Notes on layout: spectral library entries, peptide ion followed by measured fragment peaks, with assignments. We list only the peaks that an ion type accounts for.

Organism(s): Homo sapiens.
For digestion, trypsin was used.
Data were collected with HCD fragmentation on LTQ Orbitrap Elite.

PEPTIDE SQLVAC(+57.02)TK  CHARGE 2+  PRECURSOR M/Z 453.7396
> 129.102,10000 (y1-H2O)
> 130.086,3752 (y1-NH3)
> 133.043,5146 (C(cam) immonium)
> 147.113,7603 (y1)
> 216.098,9453 (b2)
> 248.160,2181 (y2)
> 329.185,2433 (b3)
> 408.190,2644 (y3)
> 444.734,1770 (p-H2O^2+)
> 479.232,6523 (y4)
> 578.304,6382 (y5)
> 691.377,6143 (y6)
> 802.405,2010 (y7-NH3)
Reliability: 99%

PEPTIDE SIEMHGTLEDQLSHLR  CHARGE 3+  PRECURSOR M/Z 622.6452
> 173.128,10000 (a2)
> 175.119,3859 (y1)
> 195.087,794 (int. HG)
> 201.123,2816 (b2)
> 213.134,659 (y3^2+)
> 214.154,1177 (int. QL-CO)
> 216.098,912 (int. DQ-CO)
> 242.150,9132 (int. QL)
> 244.091,625 (int. DQ)
> 256.651,723 (y4^2+)
> 269.107,853 (int. MH)
> 288.203,1205 (y2)
> 330.166,1367 (b3)
> 368.217,616 (y6-H2O^2+)
> 368.709,1547 (y6-NH3^2+)
> 398.150,691 (int. EMH)
> 425.262,1795 (y3)
> 512.293,7161 (y4)
> 570.270,668 (a5)
> 598.264,592 (b5)
> 625.378,3934 (y5)
> 634.834,629 (y11^2+)
> 655.288,532 (b6)
> 669.297,567 (b12-NH3^2+)
> 694.350,774 (y12-H2O^2+)
> 703.361,2534 (y12^2+)
> 736.410,1555 (y6-NH3)
> 738.325,515 (b7-H2O)
> 753.439,1520 (y6)
> 756.337,1089 (b7)
> 824.400,838 (y14-H2O^2+)
> 833.399,893 (y14^2+)
> 868.460,1967 (y7)
> 997.510,1182 (y8)
> 1110.586,606 (y9)
> 1211.633,719 (y10)
> 1241.543,892 (b11)
> 1268.656,1391 (y11)
Reliability: 99%

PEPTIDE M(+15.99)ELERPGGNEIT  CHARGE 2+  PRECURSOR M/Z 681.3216
> 120.065,1727 (y1)
> 213.086,654 (b2-CH4SO)
> 215.139,854 (y2-H2O)
> 233.149,1523 (y2)
> 249.090,3184 (a2)
> 259.075,1599 (b2-H2O)
> 277.085,3992 (b2)
> 390.170,3408 (b3)
> 455.188,1758 (int. PGGNE)
> 500.731,3142 (b9^2+)
> 533.252,5713 (y5)
> 556.246,1052 (b10-H2O^2+)
> 556.740,2947 (b10-NH3^2+)
> 565.250,5923 (b10^2+)
> 675.313,2812 (b5)
> 687.332,1090 (y7)
> 825.419,1533 (y8-H2O)
> 843.435,1527 (y8)
> 936.450,660 (b9-CH4SO)
> 972.472,2761 (y9)
> 1000.448,2075 (b9)
> 1065.500,4609 (b10-CH4SO)
> 1085.567,2581 (y10)
> 1101.493,1909 (a10)
> 1129.492,10000 (b10)
> 1224.582,885 (b11-H2O)
Reliability: 99%

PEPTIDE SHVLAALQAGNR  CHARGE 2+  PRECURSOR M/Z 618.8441
> 175.119,1940 (y1)
> 197.102,726 (a2)
> 225.098,10000 (b2)
> 243.107,598 (int. AGN)
> 272.134,636 (y2-NH3)
> 289.162,1320 (y2)
> 306.154,664 (b3-H2O)
> 324.166,5223 (b3)
> 437.249,677 (b4)
> 508.284,653 (b5)
> 528.249,366 (y5-NH3)
> 545.276,777 (y5)
> 575.326,391 (y11^2+)
> 658.362,883 (y6)
> 729.401,2266 (y7)
> 800.437,4090 (y8)
> 913.520,7273 (y9)
> 1012.590,5223 (y10)
Reliability: 99%